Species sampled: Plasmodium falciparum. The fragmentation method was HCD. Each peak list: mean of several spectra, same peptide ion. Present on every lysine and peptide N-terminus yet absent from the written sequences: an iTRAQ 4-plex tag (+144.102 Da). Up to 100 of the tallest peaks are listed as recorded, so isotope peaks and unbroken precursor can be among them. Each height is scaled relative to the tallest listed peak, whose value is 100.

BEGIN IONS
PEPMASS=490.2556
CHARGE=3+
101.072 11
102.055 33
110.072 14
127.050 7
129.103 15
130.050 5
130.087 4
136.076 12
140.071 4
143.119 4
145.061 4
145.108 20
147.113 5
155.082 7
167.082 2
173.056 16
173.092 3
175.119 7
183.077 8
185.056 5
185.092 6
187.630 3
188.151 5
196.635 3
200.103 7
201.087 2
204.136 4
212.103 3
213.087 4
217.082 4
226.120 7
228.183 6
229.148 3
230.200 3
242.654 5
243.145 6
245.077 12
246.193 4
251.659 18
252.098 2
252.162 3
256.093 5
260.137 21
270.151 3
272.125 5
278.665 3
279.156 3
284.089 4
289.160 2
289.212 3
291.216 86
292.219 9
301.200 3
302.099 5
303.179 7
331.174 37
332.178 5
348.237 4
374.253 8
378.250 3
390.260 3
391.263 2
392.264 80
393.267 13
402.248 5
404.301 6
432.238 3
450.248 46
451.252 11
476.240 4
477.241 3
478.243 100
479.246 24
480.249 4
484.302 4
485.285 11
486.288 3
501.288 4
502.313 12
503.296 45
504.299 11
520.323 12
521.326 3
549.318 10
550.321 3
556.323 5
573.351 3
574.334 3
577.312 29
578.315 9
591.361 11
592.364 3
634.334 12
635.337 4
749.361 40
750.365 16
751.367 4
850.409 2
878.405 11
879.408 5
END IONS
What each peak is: 101.07 imm Q, 102.06 imm E, 145.06 int. GD-28, 145.11 intact tag, 173.06 int. GD, 173.09 int. EA-28, 183.08 int. EA-18, 187.63 y2-18^2, 196.64 y2^2, 200.10 int. AQ, 201.09 int. EA, 217.08 int. DE-28, 245.08 int. DE, 251.66 y3-18^2, 252.16 y3-18^2 isotope, 260.14 b1, 272.13 int. VGD, 284.09 int. GDE-18, 291.22 y1, 292.22 y1 isotope, 302.10 int. GDE, 303.18 a2, 331.17 b2, 332.18 b2 isotope, 374.25 y2-18, 392.26 y2, 393.27 y2 isotope, 450.25 a3, 451.25 a3 isotope, 478.24 b3, 479.25 b3 isotope, 480.25 b3 2nd isotope, 502.31 y3-18, 503.30 y3-17, 504.30 y3-17 isotope, 520.32 y3, 521.33 y3 isotope, 549.32 a4, 550.32 a4 isotope, 573.35 y4-18, 574.33 y4-17, 577.31 b4, 578.32 b4 isotope, 591.36 y4, 592.36 y4 isotope, 634.33 b5, 635.34 b5 isotope, 749.36 b6, 750.37 b6 isotope, 751.37 b6 2nd isotope, 850.41 a7, 878.41 b7, 879.41 b7 isotope
Potential peptides:
1) DAFVGDEAQTK (confidence 0.99)
Modified residues: only the fixed ones | Elemental formula: C58[13C]6H101N15[15N]2O22 | Monoisotopic mass: 1467.7449 Da | Backbone bonds with an ion: 10 of 10 | Residues whose order the peaks leave open: none